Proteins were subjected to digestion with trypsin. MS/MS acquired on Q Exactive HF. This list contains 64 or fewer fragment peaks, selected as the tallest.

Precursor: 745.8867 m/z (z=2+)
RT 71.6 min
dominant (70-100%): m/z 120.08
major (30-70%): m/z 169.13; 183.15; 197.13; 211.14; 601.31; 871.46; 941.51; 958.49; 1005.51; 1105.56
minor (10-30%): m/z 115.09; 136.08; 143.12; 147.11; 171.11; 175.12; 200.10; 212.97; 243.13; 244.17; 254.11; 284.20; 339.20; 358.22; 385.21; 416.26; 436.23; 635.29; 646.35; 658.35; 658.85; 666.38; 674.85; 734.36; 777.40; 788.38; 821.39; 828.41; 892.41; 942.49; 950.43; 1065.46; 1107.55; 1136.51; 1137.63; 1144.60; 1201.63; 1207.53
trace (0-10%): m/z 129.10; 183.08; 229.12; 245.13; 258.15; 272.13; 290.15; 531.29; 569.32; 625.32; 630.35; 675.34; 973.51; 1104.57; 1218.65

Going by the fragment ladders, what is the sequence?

The precursor's neutral mass is 1489.759 Da, given m/z 745.8867 and charge 2+.

Take water plus a proton (19.018) as the start and read the y series from the C-terminus:
y1 175.12: +156.10 = R
y3 416.26: +241.14 = a gap that could be L/I + Q
y4 531.29: +115.03 = D
y5 630.35: +99.06 = V
y6 777.40: +147.05 = M(+15.99)
y7 892.41: +115.01 = D
y8 1005.51: +113.10 = L/I
y9 1104.57: +99.06 = V
y10 1201.63: +97.06 = P
MH+ minus the last y ion: 289.14 = an unresolved gap

Putting the steps together: {289.14}PVLDM[Oxidation]VD{241.14}R. This is not a full sequence. Mass does not tell L from I, so L stands for either.

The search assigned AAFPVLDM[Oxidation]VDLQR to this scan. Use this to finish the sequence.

Gap 289.14 -> AAF (289.143)
Gap 241.14 -> LQ (241.143)
Its calculated mass is 1489.760 Da, and the precursor gives 1489.759.

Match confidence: 99%
Peak identities:
  120.08 immonium F
  601.31 y10++
  941.51 y8-CH4SO
  1005.51 y8
  892.41 y7
  175.12 y1
  1201.63 y10
  1137.63 y10-CH4SO
  777.40 y6
  674.85 y11++
  416.26 y3
  942.49 b9-H2O
  115.09 a2
  630.35 y5
  290.15 b3
  1104.57 y9
  531.29 y4